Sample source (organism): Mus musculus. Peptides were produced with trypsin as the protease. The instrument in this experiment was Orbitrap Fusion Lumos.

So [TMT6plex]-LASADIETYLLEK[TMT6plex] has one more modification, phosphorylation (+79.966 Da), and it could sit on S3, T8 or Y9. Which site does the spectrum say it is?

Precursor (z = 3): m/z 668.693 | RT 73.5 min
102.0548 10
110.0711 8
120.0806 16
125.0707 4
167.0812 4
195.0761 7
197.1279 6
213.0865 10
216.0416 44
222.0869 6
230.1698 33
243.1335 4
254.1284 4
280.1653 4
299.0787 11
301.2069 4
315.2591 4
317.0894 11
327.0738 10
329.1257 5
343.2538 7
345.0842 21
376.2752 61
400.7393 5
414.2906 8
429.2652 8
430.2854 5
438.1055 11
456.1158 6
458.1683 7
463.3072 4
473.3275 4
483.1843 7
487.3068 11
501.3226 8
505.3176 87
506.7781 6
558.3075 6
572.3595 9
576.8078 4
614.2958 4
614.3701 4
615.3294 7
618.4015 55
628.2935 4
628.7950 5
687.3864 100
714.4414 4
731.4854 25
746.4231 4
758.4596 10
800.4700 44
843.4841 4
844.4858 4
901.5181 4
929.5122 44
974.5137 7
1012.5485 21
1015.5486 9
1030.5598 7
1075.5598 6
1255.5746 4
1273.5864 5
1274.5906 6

The evidence from y5 at 974.5137 and b8 at 1030.5598 fits Y9 and not T8. The ions b5 at 687.3864, b6 at 800.4700 and b7 at 929.5122 fit Y9 and not S3. The location is Y9: [TMT6plex]-LASADIETY[Phospho]LLEK[TMT6plex].

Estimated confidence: 99%
Peak identities: 102.05 -> imm(E), 216.04 -> imm(Y(ph)), 230.17 -> cleaved tag, 243.13 -> IE internal, 315.26 -> a1, 317.09 -> TY[Phospho]-CO internal, 327.07 -> TY[Phospho]-H2O internal, 343.25 -> b1, 345.08 -> TY[Phospho] internal, 376.28 -> y1, 414.29 -> b2, 458.17 -> TY[Phospho]L internal, 473.33 -> a3, 487.31 -> y2-H2O, 501.32 -> b3, 505.32 -> y2, 572.36 -> b4, 618.40 -> y3, 687.39 -> b5, 731.49 -> y4, 800.47 -> b6, 901.52 -> a7, 929.51 -> b7, 974.51 -> y5, 1012.55 -> b8-H2O, 1030.56 -> b8, 1075.56 -> y6, 1255.57 -> b9-H2O, 1273.59 -> b9, 1274.59 -> b9 iso1